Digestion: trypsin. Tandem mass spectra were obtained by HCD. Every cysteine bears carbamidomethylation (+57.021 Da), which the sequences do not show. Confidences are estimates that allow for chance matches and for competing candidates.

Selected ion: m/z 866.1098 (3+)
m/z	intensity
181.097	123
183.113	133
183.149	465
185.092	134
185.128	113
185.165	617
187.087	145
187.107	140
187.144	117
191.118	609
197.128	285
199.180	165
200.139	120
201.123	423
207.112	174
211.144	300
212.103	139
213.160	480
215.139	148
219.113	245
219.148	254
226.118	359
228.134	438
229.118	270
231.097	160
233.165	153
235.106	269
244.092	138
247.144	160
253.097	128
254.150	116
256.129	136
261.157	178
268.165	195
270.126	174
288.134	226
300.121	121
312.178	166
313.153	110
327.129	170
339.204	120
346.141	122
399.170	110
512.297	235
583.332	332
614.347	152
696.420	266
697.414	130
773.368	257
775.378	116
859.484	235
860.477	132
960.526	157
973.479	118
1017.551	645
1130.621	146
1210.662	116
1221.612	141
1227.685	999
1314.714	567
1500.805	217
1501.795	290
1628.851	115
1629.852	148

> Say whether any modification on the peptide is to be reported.
None.

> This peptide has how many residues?
22 residues in total.

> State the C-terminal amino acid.
Arginine [R].

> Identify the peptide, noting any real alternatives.
AFWTESFVQWSPLGTYLATVHR
Reliability: high

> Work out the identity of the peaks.
312.178,y2
512.297,y4
583.332,y5
696.420,y6
859.484,y7
960.526,y8
1017.551,y9
1130.621,y10
1227.685,y11
614.347,y11++
1314.714,y12
1500.805,y13
1628.851,y14
219.113,b2
1210.662,y11-NH3
191.118,a2
268.165,internal PLG
1629.852,y14 iso1